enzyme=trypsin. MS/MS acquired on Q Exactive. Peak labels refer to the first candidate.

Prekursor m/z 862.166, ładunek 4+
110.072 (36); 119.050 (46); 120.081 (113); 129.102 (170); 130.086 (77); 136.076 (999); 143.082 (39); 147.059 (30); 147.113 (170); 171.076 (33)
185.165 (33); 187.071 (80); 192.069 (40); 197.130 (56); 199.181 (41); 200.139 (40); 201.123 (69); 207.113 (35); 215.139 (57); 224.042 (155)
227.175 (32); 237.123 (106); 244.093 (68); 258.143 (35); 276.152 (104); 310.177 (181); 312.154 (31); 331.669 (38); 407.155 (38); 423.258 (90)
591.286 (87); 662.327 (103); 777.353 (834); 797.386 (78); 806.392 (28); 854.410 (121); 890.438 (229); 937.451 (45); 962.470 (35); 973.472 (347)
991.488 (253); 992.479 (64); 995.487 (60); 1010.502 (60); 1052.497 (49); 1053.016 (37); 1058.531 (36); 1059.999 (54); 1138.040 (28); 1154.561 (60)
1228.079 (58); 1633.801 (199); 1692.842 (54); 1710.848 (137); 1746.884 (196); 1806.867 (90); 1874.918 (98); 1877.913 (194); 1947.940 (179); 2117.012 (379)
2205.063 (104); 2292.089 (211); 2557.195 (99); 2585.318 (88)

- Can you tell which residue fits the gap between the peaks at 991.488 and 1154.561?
  The interval measures 163.073 and matches tyrosine (Y), residue mass 163.063.

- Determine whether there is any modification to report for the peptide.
  Negative.

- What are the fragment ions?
  147.113 (y1) | 310.177 (y2) | 423.258 (y3) | 1633.801 (y13) | 1746.884 (y14) | 995.487 (y16^2+) | 1052.497 (y17^2+) | 2205.063 (y18) | 2292.089 (y19) | 1228.079 (y20^2+) | 591.286 (b5) | 662.327 (b6) | 331.669 (b6^2+) | 777.353 (b7) | 890.438 (b8) | 991.488 (b9) | 1154.561 (b10) | 129.102 (y1-H2O) | 130.086 (y1-NH3) | 1138.040 (y19-NH3^2+) | 973.472 (b9-H2O) | 143.082 (internal-AA) | 187.071 (internal-AD) | 197.130 (internal-IT-H2O) | 215.139 (internal-IT) | 244.093 (internal-NE) | 120.081 (F immonium) | 136.076 (Y immonium)

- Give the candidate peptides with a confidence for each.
  REAYAADITYSTNNELGFDYLRDNMVLYK
Conf.: 99%

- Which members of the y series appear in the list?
  y1, y2, y3, y13, y14, y16, y17, y18, y19 and y20.

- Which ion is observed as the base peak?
  The peak at m/z 136.076 is assigned to Y immonium, which represents the immonium ion of tyrosine.

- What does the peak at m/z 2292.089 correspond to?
  m/z: 2292.089 | Ion: y19 | Description: the last 19 residues (STNNELGFDYLRDNMVLYK), charge 1+

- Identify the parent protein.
  Protein translocase subunit SecA (secA, P28366), residues 165 to 193.